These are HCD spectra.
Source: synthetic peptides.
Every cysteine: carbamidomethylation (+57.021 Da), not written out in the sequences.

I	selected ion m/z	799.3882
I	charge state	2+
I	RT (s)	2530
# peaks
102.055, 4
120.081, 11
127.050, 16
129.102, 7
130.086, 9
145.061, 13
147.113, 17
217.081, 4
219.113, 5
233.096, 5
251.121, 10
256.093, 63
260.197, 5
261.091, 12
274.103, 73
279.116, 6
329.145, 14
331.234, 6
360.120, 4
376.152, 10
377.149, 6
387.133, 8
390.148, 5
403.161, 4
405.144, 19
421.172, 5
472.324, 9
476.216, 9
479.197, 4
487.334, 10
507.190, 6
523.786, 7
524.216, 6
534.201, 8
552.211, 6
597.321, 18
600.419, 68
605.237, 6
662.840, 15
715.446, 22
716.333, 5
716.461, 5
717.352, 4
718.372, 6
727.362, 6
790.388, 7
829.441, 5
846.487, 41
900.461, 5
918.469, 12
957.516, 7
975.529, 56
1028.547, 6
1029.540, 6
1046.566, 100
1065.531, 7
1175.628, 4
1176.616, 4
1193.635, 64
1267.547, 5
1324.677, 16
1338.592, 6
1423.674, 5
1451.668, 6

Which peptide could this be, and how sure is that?
GSEMFAEMDLRAIK
Probability: 99%

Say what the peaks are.
147.113 y1
260.197 y2
331.234 y3
487.334 y4
600.419 y5
715.446 y6
846.487 y7
975.529 y8
1046.566 y9
523.786 y9 2+
1193.635 y10
597.321 y10 2+
1324.677 y11
662.840 y11 2+
727.362 y12 2+
145.061 b2
274.103 b3
405.144 b4
552.211 b5
1267.547 b11
1338.592 b12
1451.668 b13
129.102 y1-H2O
130.086 y1-NH3
957.516 y8-H2O
1028.547 y9-H2O
1029.540 y9-NH3
1175.628 y10-H2O
1176.616 y10-NH3
127.050 b2-H2O
256.093 b3-H2O
387.133 b4-H2O
534.201 b5-H2O
605.237 b6-H2O
377.149 a4
524.216 a5
1423.674 a13
790.388 p-H2O 2+
217.081 internal-SE
219.113 internal-FA
233.096 internal-EM-CO
251.121 internal-MF-CO
261.091 internal-EM
279.116 internal-MF
479.197 internal-EMFA
102.055 E immonium
120.081 F immonium

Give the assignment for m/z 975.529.
The peak at m/z 975.529 comes from y8, that is, the last 8 residues (EMDLRAIK), charge 1+.

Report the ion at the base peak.
That peak, m/z 1046.566, is y9: the last 9 residues (AEMDLRAIK), charge 1+.

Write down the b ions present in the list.
b2, b3, b4, b5, b11, b12 and b13.